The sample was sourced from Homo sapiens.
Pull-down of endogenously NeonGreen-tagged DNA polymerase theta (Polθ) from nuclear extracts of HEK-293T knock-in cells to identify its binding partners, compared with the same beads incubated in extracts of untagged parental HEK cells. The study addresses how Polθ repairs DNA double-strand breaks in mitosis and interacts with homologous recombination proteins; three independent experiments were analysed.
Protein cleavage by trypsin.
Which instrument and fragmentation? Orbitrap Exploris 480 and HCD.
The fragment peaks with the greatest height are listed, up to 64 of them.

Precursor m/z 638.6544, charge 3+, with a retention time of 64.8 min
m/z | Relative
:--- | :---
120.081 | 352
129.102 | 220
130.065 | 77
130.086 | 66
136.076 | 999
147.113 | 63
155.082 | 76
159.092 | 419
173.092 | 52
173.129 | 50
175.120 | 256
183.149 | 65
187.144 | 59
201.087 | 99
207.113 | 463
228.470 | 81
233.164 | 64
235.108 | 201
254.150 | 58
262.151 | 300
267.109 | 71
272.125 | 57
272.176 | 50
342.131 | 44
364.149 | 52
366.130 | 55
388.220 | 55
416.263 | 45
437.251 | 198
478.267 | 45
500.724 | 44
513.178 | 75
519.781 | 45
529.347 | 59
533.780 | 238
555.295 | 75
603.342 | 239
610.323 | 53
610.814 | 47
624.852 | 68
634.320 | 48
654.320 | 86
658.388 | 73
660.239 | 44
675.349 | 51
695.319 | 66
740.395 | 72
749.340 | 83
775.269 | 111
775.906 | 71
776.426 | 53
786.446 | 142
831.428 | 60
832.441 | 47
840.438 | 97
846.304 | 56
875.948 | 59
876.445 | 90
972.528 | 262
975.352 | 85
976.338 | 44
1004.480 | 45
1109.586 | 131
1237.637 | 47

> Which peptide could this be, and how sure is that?
* YAEALEQHWQELQLR, very high

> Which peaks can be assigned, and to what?
- 136.076: imm. Y
- 159.092: imm. W
- 173.092: AE-CO internal
- 175.120: y1
- 201.087: AE internal
- 207.113: a2
- 235.108: b2
- 272.125: AEA internal
- 364.149: b3
- 416.263: y3
- 529.347: y4
- 555.295: y8(2+)
- 610.323: y9-H2O(2+)
- 610.814: y9-NH3(2+)
- 658.388: y5
- 740.395: y11(2+)
- 775.906: y12(2+)
- 786.446: y6
- 831.428: y13-H2O(2+)
- 840.438: y13(2+)
- 875.948: y14(2+)
- 876.445: y14(2+)+i
- 972.528: y7
- 1109.586: y8
- 1237.637: y9

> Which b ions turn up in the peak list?
b2 and b3.

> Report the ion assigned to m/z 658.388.
Ion: y5. m/z: 658.388. Corresponds to the last 5 residues (ELQLR), charge 1+.

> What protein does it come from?
Tonsoku-like protein (TONSL, Q96HA7), residues 43 to 57.